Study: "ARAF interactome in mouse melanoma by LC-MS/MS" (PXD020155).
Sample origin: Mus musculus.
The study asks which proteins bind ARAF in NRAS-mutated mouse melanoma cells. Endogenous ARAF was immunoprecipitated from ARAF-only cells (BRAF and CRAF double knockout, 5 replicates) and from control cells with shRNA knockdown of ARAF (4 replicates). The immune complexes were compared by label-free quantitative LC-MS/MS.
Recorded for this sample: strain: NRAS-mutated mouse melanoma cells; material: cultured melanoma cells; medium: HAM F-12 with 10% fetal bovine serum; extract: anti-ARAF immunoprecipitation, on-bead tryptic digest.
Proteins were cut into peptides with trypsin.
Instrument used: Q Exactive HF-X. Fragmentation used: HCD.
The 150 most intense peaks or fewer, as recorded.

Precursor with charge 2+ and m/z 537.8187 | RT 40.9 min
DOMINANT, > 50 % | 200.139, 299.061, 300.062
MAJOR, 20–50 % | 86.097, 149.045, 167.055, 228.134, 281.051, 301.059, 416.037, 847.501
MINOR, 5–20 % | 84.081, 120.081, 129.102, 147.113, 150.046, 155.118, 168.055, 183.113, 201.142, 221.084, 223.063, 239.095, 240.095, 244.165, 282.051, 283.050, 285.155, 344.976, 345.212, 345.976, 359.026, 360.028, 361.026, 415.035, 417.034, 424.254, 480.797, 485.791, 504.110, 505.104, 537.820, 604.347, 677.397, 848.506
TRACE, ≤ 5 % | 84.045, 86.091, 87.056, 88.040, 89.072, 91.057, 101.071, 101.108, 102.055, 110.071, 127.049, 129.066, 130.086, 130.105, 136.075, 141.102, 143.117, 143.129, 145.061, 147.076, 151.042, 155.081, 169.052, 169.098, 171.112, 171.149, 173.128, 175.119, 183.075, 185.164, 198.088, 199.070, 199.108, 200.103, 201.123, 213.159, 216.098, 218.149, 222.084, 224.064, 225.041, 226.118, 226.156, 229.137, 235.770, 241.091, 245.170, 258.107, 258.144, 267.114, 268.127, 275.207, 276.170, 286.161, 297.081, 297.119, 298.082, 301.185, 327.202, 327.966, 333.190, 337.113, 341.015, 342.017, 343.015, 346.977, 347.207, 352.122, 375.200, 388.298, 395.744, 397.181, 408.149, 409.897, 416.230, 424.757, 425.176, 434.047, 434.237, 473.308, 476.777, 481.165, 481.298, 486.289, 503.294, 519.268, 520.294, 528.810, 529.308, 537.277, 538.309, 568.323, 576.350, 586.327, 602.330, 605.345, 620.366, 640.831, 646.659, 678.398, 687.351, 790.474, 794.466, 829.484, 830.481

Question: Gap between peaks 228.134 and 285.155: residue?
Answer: For a gap of 57.021, the match is glycine (G), with residue mass 57.021.

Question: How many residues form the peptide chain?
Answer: 10 amino acid residues.

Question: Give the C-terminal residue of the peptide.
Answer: Lysine (K)

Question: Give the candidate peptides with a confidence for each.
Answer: NIGLGFKTPK [high, 99%]

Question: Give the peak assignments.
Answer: a2 200.139, b2 228.134, y8 847.501, imm L/I 86.097, y1-H2O 129.102, y2 244.165, y8 13C 848.506, y6 677.397, b3 285.155, imm K-NH3 84.081, y1 147.113, precursor++ 537.820, y8++ 424.254, y9++ 480.797, a2 13C 201.142, y3 345.212, imm F 120.081, y7 790.474, internal GFKT 434.237, y1-NH3 130.086, y8++ 13C 424.757, internal GLGF 375.200, y2-H2O 226.156, y6 13C 678.398, b3-NH3 268.127, y3-H2O 327.202, y8-H2O 829.484, internal GFK 333.190, precursor-NH3++ 529.308, y4 473.308, y9++ 13C 481.298, precursor-H2O++ 528.810, y7++ 395.744, y8-H2O 13C 830.481, y1-H2O 13C 130.105, y2 13C 245.170, a1 87.056, b2 13C 229.137, b6 602.330, b3 13C 286.161, imm K 101.108

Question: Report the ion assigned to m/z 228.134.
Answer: The peak at m/z 228.134 belongs to b2, i.e. the first 2 residues (NI), charge 1+.

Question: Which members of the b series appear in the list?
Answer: b2, b3 and b6.

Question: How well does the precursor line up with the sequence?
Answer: That is an error of -0.4 ppm, since the calculated m/z is 537.8189.